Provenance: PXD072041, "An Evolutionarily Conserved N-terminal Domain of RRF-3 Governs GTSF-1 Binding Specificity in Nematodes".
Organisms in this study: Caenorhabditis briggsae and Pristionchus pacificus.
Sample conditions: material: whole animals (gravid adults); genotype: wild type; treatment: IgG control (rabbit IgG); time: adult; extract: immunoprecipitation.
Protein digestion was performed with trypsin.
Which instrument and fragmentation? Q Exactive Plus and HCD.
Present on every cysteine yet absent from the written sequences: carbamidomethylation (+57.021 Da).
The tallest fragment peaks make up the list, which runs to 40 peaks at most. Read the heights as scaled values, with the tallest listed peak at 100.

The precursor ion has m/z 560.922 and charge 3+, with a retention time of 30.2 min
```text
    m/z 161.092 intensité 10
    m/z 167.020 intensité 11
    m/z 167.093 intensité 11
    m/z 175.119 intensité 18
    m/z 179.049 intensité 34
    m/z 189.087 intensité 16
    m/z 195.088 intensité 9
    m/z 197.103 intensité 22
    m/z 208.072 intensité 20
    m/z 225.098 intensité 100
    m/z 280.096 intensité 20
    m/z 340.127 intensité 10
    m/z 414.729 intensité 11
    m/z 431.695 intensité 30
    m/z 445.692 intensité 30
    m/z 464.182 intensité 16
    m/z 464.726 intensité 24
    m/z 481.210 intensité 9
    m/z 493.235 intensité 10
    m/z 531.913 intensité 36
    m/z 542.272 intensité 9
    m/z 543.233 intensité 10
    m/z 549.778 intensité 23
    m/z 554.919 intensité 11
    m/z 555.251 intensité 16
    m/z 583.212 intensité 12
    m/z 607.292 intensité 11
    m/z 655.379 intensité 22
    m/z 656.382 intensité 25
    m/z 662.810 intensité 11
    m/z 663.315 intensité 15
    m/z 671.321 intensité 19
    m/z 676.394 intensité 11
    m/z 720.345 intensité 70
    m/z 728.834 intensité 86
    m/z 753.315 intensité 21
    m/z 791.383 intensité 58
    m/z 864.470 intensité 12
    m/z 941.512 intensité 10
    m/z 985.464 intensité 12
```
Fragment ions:
167.093	int GH-CO
175.119	y_1
195.088	int GH
197.103	a_2
225.098	b_2
340.127	b_3
445.692	b_8(2+)
464.726	y_8(2+)
481.210	b_9(2+)
493.235	y_9(2+)
531.913	y_14(3+)
549.778	y_10(2+)
554.919	parent-H2O(3+)
555.251	parent-NH3(3+)
583.212	b_5
607.292	y_11(2+)
662.810	y_12-NH3(2+)
663.315	y_12-NH3(2+) iso1
671.321	y_12(2+)
720.345	y_6
728.834	y_13(2+)
753.315	b_7
791.383	y_7
985.464	y_9
Candidates, best first:
* SHN(deam)QDLGHAGSCLQR - 99%
Backbone bonds with an ion: 10 of 14; Observed mass: 1679.744 Da; Order not shown by the fragments: G10-Q14